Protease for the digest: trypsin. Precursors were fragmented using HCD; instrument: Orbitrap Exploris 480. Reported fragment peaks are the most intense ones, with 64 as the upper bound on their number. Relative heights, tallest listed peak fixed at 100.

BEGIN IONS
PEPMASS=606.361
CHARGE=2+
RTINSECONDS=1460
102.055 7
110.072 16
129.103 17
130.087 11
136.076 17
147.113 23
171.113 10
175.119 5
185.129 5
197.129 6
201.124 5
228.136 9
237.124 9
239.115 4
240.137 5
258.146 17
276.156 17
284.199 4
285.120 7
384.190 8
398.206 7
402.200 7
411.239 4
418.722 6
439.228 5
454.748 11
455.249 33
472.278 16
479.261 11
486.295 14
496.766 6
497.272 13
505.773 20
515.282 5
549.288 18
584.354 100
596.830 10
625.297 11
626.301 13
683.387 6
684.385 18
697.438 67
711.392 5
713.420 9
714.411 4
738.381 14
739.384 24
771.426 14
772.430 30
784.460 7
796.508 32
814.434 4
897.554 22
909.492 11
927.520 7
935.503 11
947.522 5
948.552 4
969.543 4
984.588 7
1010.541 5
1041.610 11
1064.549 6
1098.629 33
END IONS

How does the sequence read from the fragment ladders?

For precursor m/z 606.361 and charge 2+: neutral mass 1210.707 Da.

The y series goes from the C-terminus, and its starting value is water plus a proton (19.018):
y1 175.119: +156.101 = R
y ion 584.354: +409.235 = a stretch that the mass alone does not identify
y ion 697.438: +113.084 = L/I
y ion 796.508: +99.070 = V
y ion 897.554: +101.046 = T
y ion 984.588: +87.034 = S
y ion 1041.610: +57.022 = G
y ion 1098.629: +57.019 = G
Step from the final y ion to the whole peptide (MH+): 113.09 = L/I

With a proton (1.007) as the starting point, the b ladder from the N-terminus reads:
b2 171.113: +170.106 = maybe A + V, or G + L/I; order not shown
b3 228.136: +57.023 = G
b ion 515.282: +287.146 = maybe M + R, or T + W; order not shown

What the steps support is LGGSTVL(409.235 Da)R; they leave the rest open. I and L are not distinguished.

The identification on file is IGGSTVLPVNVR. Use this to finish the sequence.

PVNV accounts for the 409.235 gap (calc. 409.233).
Total: 1210.703 Da calculated, 1210.707 Da from the precursor.

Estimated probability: 99%
Ion assignments: {"171.113": "b2", "175.119": "y1", "228.136": "b3", "398.206": "b5-H2O", "497.272": "b6-H2O", "515.282": "b6", "584.354": "y5", "697.438": "y6", "796.508": "y7", "897.554": "y8", "984.588": "y9", "1041.610": "y10", "1098.629": "y11"}
Probably mixed in: YTYAGGIPIEK, 2+, precursor 606.32. Ions: y1 147.113, y2 276.156, y4 486.295, y7 713.420, y8 784.460, y9 947.522